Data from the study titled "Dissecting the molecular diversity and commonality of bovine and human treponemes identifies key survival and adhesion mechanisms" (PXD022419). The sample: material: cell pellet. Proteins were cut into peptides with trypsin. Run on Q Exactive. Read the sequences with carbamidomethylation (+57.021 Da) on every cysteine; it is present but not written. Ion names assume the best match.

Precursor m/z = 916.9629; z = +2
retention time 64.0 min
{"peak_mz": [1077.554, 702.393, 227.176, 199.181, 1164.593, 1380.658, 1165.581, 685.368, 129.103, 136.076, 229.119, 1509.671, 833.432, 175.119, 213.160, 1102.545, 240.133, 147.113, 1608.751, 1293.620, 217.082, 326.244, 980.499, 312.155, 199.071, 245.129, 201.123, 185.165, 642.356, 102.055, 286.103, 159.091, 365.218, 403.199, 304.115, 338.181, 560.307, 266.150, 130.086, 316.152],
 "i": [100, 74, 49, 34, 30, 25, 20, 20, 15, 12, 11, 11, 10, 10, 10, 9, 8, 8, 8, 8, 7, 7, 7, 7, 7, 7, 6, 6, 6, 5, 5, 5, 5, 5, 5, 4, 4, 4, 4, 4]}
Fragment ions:
mz,ion
147.113,y1
560.307,y5
1102.545,y9
240.133,b2
403.199,b3
129.103,y1-H2O
130.086,y1-NH3
102.055,immonium E
136.076,immonium Y
159.091,immonium W
Hits: {"[-17.0265]-QKYNTLWENLGENIK": "90%"}
Molecular formula: C83H125N21O26; Share of listed intensity explained: 13%; Bonds covered: 5 of 14; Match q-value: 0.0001; Protein: Urocanate reductase (FUT82_04145, A0A0B7GRK1); Observed mass: 1831.911 Da